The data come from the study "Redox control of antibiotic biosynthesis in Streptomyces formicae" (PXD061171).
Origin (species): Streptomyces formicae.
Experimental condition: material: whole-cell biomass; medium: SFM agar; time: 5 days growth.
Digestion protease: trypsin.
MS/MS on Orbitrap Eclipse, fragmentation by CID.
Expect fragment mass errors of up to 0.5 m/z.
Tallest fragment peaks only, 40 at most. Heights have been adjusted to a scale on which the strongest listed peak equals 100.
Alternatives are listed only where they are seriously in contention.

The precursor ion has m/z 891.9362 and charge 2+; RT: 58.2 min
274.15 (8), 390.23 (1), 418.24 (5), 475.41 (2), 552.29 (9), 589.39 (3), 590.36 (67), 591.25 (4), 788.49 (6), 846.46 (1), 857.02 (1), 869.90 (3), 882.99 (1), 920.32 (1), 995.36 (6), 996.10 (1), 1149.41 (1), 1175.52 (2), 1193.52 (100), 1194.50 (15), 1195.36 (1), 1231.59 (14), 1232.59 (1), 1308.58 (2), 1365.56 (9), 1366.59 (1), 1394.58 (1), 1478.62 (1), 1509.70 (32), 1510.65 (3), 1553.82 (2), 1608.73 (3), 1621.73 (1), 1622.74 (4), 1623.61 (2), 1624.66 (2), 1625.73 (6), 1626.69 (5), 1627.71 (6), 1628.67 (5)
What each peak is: 274.15 -> y2 +VR, 552.29 -> y4 +YD, 995.36 -> y8, 1193.52 -> y10 +PT, 1308.58 -> y11 +D, 1365.56 -> y12 +G, 418.24 -> b1 +[TMTpro]-L, 590.36 -> b3 +GD, 788.49 -> b5 +PT, 1231.59 -> b9, 1394.58 -> b10 +Y, 1509.70 -> b11 +D, 1608.73 -> b12 +V, 1175.52 -> y10-H2O, 591.25 -> b3 iso1, 1194.50 -> y10 iso1, 1232.59 -> b9 iso1, 1366.59 -> y12 iso1, 1510.65 -> b11 iso1
Candidates:
1. [TMTpro]-LGDPTPC[Carbamidomethyl]ADYDVR - near certain, 99%
Mods: a TMTpro tag on the N-terminus and carbamidomethylation on C7; Molecular formula: C70[13C]7H120N18[15N]2O26S; Precursor mass error: -0.0 ppm; Share of listed intensity explained: 85%; Backbone bonds with an ion: 8 of 12; From protein: Mycothiol-dependent maleylpyruvate isomerase metal-binding domain-containing protein (KY5_4582, A0A291QCT6); Protein positions: 30-42; Order not shown by the fragments: P4-T5, P6-D9